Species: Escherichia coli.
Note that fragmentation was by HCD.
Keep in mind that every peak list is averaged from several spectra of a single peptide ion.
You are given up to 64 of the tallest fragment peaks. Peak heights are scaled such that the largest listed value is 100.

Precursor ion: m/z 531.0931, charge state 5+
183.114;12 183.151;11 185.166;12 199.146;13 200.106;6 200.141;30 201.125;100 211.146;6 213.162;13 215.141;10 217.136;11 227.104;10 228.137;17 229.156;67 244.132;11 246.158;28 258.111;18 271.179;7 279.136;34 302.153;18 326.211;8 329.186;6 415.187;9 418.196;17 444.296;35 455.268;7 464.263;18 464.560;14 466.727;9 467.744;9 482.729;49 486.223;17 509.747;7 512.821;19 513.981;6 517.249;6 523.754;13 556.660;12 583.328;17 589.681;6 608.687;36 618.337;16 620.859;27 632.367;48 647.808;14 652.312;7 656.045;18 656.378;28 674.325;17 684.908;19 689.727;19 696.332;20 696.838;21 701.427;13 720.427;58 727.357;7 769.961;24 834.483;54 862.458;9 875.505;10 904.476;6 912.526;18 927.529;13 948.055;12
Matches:
* DIADAVTAAGVEVAKSEVRLPN[Deamidated]GVLR | 99%
Modifications: deamidation on N22
Elemental formula: C114H195N33O39
Bonds covered: 15 of 25
Source protein: Large ribosomal subunit protein bL9 (rplI, P0A7R1)
Fragment assignments:
444.296	y4
656.378	y6
512.821	y9++
620.859	y11++
684.908	y12++
720.427	y13++
769.961	y14++
834.483	y15++
556.660	y15+++
589.681	y16+++
912.526	y17++
608.687	y17+++
948.055	y18++
632.367	y18+++
656.045	y19+++
689.727	y20+++
415.187	b4
486.223	b5
271.179	y2-NH3
875.505	y16-NH3++
201.125	a2
183.151	int LP-CO
185.166	int VL-CO
200.106	int AAG
200.141	int AK
211.146	int LP
213.162	int VL
228.137	int AGV
244.132	int TAA
258.111	int ADA